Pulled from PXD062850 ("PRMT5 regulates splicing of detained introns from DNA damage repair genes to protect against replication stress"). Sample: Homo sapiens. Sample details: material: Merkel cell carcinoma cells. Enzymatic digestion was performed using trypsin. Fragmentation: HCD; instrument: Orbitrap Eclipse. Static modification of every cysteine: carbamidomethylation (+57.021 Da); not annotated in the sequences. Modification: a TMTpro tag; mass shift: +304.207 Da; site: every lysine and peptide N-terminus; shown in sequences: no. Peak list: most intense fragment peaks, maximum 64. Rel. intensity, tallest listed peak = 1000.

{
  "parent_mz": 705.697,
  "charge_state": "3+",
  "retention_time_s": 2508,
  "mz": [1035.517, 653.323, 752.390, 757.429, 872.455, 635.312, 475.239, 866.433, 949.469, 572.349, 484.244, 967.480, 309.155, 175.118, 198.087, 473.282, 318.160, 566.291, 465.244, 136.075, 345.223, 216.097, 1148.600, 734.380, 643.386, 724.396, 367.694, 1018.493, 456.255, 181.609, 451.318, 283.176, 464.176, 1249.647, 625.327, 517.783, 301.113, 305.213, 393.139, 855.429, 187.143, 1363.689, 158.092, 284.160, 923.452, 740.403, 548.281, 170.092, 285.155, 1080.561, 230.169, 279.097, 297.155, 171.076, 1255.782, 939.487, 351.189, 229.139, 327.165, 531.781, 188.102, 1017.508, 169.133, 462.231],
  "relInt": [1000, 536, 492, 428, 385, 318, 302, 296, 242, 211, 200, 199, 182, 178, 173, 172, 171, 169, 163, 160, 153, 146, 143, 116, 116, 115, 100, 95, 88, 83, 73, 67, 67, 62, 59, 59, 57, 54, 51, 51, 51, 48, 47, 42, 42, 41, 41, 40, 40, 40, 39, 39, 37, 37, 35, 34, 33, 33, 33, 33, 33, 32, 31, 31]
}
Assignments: y1+ = 175.118; y3+ = 345.223; y4+ = 473.282; y5+ = 572.349; y6+ = 643.386; y7+ = 757.429; y8+ = 872.455; y9+ = 1035.517; y10+ = 1148.600; y11+ = 1249.647; y11++ = 625.327; y12+ = 1363.689; b1+ = 465.244; b2+ = 566.291; b3+ = 653.323; b4+ = 752.390; b5+ = 866.433; b6+ = 967.480; b7+ = 1080.561; y1-NH3+ = 158.092; y4-NH3+ = 456.255; y7-NH3+ = 740.403; y8-NH3+ = 855.429; y9-H2O+ = 1017.508; y9-NH3+ = 1018.493; b2-H2O+ = 548.281; b3-H2O+ = 635.312; b4-H2O+ = 734.380; b6-H2O+ = 949.469; a4+ = 724.396; a6+ = 939.487; int. NT-CO = 188.102; int. NT-H2O = 198.087; int. NT = 216.097; int. YD = 279.097; int. NAV = 285.155; int. DNA = 301.113; int. YDN = 393.139; int. YDNA = 464.176; Imm-Y = 136.075; intact tag = 305.213
Suggested sequence: CTSVNTIYDNAVQGLR
Probability: 99%
Could also be: none in contention
Modified residues: only the fixed ones
Calculated monoisotopic mass: 2114.0751 Da
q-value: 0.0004
Protein match: Leucine-rich repeat-containing protein 59 (LRRC59, Q96AG4)
Location: 277-292
Taxon: Homo sapiens
Precursor neutral mass: 2114.069 Da
Order not shown by the fragments: G14-L15